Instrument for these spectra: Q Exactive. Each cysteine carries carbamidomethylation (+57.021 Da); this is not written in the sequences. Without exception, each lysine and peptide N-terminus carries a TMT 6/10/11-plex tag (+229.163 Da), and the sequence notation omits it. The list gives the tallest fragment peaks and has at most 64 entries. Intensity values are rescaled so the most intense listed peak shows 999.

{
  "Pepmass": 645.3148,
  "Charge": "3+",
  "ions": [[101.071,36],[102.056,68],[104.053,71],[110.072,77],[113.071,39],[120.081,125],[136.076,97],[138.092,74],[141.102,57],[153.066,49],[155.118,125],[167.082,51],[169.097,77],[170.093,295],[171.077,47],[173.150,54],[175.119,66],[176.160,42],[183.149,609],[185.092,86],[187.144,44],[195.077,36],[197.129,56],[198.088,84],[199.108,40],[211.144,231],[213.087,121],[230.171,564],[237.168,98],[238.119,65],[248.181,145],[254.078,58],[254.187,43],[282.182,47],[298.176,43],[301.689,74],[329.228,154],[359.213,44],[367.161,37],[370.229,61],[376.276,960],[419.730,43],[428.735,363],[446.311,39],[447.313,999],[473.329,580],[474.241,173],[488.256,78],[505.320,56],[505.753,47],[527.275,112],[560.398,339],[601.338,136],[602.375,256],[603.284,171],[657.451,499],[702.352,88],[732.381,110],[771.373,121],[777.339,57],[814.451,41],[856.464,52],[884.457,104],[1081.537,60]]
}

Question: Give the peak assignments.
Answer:
- 376.276: y1 +K
- 447.313: y2 +A
- 560.398: y3 +L
- 657.451: y4 +P
- 329.228: y4++
- 359.213: b1 +E
- 474.241: b2 +D
- 603.284: b3 +E
- 702.352: b4 +V
- 771.373: b5-H3PO4
- 884.457: b6-H3PO4
- 282.182: int APL
- 102.056: imm(E)
- 230.171: cleaved tag

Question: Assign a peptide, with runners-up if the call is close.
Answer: EDEVS[Phospho]IGS[Phospho]APLAK
Confidence in the match: very strong, 99%

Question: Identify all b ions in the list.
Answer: b1, b2, b3 and b4.

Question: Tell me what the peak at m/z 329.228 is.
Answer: m/z: 329.228 | Ion: y4++ | Description: the last 4 residues (PLAK), charge 2+

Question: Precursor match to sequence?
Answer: Error in ppm: -1.4 (calculated m/z 645.3157).